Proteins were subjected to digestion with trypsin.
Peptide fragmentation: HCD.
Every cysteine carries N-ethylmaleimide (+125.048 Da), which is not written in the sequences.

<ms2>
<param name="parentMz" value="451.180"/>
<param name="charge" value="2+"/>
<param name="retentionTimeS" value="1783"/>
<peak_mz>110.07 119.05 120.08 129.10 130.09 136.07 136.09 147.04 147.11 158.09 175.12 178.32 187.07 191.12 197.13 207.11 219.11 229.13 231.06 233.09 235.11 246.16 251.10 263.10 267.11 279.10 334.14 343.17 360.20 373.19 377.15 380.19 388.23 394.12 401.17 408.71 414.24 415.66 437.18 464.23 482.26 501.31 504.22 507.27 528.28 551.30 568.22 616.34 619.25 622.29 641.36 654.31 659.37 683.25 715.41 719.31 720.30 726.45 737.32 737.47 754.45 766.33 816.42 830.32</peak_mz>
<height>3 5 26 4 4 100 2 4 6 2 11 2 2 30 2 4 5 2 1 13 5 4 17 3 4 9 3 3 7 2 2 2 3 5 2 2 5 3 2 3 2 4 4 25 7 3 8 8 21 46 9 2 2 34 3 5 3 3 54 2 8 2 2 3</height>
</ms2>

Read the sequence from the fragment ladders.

For precursor m/z 451.180 and charge 2+: neutral mass 900.345 Da.

With water plus a proton (19.018) as the starting point, the y ladder from the C-terminus reads:
y1 175.12: +156.10 = R
y3 437.18: +262.06 = a gap that may be D + M(+15.99) (this step gives no order)
y4 568.22: +131.04 = M
y5 683.25: +115.03 = D
y6 830.32: +147.07 = F
MH+ exceeds the last y ion by 71.03, corresponding to A

b ions in order from the N-terminus, measured from a proton (1.007):
b2 219.11: +218.10 = a gap that may be A + F (this step gives no order)
b3 334.14: +115.03 = D

Combined: AFDM<262.06>R. These steps give only the mass of each gap.

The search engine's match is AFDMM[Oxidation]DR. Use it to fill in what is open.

The gap of 262.06 is M[Oxidation]D, calculated 262.062.
Total: 900.347 Da calculated, 900.345 Da from the precursor.

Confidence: 90%
Not ruled out: AFDM[Oxidation]MDR (5%)
Explained peaks (best match): F immonium = 120.08, y1-NH3 = 158.09, y1 = 175.12, a2 = 191.12, b2 = 219.11, b3 = 334.14, y6^2 = 415.66, y3 = 437.18, y4-CH4SO = 504.22, y4 = 568.22, y5-CH4SO = 619.25, y5 = 683.25, y6 = 830.32